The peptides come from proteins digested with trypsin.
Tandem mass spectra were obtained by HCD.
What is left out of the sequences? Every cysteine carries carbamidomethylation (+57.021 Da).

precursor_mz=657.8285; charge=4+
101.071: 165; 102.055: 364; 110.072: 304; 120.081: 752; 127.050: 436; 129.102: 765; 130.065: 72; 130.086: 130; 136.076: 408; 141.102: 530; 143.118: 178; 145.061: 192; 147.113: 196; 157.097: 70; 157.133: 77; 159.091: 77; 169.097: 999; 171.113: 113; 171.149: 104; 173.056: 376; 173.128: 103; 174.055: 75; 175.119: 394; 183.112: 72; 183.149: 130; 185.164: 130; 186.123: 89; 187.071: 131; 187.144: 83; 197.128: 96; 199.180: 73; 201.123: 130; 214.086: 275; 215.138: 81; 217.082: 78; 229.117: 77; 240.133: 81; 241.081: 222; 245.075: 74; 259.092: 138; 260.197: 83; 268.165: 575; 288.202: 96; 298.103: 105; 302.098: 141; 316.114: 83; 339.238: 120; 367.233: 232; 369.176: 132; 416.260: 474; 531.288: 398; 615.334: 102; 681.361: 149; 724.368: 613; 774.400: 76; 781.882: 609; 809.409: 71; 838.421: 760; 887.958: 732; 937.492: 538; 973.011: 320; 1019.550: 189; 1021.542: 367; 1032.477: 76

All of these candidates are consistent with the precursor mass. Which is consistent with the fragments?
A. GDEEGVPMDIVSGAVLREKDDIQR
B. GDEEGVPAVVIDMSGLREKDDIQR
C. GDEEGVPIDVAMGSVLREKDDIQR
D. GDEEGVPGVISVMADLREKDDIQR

B - GDEEGVPAVVIDMSGLREKDDIQR.

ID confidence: 99%
Labelled peaks: 101.071: Imm-Q; 102.055: Imm-E; 145.061: a2; 173.056: b2; 175.119: y1; 268.165: int(VPA); 298.103: int(EEG-H2O); 302.098: b3; 316.114: int(EEG); 367.233: int(VPAV); 416.260: y3; 531.288: y4; 615.334: y10++; 681.361: y18+++; 724.368: y12++; 781.882: y13++; 838.421: y14++; 887.958: y15++; 937.492: y16++; 973.011: y17++; 1021.542: y18++